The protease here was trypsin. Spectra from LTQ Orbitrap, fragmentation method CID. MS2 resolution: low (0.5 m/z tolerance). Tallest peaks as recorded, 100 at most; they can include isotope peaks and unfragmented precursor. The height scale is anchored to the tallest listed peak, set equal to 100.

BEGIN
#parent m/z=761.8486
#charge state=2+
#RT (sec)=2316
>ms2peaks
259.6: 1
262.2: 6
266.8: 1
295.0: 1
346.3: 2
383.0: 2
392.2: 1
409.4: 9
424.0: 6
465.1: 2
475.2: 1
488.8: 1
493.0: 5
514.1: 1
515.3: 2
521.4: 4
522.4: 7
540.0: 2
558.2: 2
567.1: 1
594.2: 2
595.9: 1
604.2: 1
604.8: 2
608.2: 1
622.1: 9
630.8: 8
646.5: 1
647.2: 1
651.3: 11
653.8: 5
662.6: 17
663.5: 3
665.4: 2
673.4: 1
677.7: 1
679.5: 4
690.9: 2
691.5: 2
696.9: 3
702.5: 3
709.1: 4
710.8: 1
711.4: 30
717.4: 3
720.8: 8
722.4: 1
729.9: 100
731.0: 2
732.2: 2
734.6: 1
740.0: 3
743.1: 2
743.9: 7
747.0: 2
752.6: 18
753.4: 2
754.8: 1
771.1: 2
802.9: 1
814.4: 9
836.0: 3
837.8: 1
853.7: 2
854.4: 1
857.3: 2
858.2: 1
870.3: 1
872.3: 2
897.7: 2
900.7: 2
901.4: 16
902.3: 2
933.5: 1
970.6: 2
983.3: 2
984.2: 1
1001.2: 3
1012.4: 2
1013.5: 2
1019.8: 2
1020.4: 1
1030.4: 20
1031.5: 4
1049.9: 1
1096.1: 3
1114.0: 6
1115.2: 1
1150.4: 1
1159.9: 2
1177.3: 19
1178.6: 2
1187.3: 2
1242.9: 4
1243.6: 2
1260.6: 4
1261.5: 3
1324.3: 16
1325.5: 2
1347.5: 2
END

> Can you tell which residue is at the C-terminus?
R, arginine.

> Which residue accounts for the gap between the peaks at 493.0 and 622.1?
The residue mass of glutamate (E) is 129.0, which matches the gap of 129.1.

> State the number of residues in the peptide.
12 residues in total.

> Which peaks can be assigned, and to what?
262.2 y2, 409.4 y3, 493.0 b4, 522.4 y4, 622.1 b5, 651.3 y5, 662.6 y10++, 709.1 b6, 711.4 y11++, 752.6 p-H2O++, 814.4 y6, 872.3 b7, 901.4 y7, 902.3 y7 isotope, 983.3 b8-H2O, 984.2 b8-H2O isotope, 1001.2 b8, 1030.4 y8, 1031.5 y8 isotope, 1177.3 y9, 1324.3 y10, 1325.5 y10 isotope

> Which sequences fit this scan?
TPM(ox)FESYELFSR
Est. probability: 0.99

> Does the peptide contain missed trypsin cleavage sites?
No missed cleavages.

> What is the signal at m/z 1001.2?
What appears at m/z 1001.2 is b8, namely the first 8 residues (TPMFESYE), charge 1+.